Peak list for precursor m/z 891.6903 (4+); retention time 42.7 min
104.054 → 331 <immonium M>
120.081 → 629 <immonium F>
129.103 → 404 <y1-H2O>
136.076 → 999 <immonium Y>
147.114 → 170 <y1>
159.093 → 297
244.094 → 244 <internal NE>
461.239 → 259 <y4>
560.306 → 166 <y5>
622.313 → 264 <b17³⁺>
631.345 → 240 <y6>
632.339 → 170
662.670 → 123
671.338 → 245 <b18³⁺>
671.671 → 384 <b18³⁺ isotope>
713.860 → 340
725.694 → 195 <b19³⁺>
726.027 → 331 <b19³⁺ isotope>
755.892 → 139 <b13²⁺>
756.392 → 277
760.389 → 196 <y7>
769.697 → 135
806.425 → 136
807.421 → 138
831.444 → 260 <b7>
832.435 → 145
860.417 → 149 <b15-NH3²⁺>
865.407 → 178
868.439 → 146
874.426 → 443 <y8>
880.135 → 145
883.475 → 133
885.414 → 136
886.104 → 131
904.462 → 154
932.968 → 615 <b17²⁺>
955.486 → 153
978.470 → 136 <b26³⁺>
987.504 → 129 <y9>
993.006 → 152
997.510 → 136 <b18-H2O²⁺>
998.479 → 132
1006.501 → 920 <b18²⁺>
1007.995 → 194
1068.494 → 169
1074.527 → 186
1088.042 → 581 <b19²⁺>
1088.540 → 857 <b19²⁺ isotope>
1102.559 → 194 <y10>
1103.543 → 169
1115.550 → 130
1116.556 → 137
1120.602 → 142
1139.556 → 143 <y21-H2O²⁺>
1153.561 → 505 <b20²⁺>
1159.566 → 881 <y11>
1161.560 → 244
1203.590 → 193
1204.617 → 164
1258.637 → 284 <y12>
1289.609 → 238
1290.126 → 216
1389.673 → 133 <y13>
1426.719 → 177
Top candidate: GFREIIDGKHDELPEGAFYMVGDINEAVENAK (confidence 0.99)
Theoretical neutral mass: 3562.7038 Da; Explained intensity: 67%; Backbone bonds with an ion: 15 of 31; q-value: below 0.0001; Source protein: ATP synthase subunit beta (atpD, A0A4P6I4U9); Neutral mass: 3562.732 Da; Order not fixed by the main ion series: G1-D7, G8-L13, P14-A17, E29-A31

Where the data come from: Sample conditions: material: cells; genotype: wild type; treatment: electron donor: methanol; dose: 20 mM; medium: sulfate basal medium with cobalt and vitamin B12; time: mid-exponential phase. The proteins had been digested by trypsin. The peptide ions were fragmented by HCD; the mass spectrometer was Orbitrap Exploris 480.